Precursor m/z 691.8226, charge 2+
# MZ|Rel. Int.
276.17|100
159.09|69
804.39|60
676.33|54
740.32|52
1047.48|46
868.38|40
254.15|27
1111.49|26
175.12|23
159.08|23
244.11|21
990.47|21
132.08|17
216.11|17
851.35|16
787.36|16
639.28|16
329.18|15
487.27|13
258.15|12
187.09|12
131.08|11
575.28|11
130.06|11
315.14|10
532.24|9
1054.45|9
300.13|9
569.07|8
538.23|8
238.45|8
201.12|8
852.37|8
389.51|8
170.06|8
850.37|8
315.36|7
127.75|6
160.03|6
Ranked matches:
1) ASLGWQTTM[+15.9949]DTR - firm
Theoretical neutral mass: 1381.6296 Da
Error: +0.7 ppm
Share of listed intensity explained: 83%
Bonds covered: 9 of 11
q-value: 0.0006
Protein match: ubiquitinyl hydrolase 1 (PTSG_09392, F2UMH7)
Position in protein: 2174-2185
Organism: Salpingoeca rosetta
Precursor neutral mass: 1381.631 Da
What each peak is: 131.08 is a2, 159.08 is b2, 159.09 is imm(W), 175.12 is y1, 201.12 is int SL, 216.11 is int GW-28, 244.11 is int GW, 254.15 is b3-18, 258.15 is int SLG, 276.17 is y2, 315.14 is int WQ, 329.18 is b4, 538.23 is y4, 575.28 is y5-64, 639.28 is y5, 676.33 is y6-64, 740.32 is y6, 804.39 is y7-64, 850.37 is y7-18, 851.35 is y7-17, 868.38 is y7, 990.47 is y8-64, 1047.48 is y9-64, 1054.45 is y8, 1111.49 is y9

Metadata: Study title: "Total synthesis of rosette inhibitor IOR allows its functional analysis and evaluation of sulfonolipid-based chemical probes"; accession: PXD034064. Digestion: trypsin.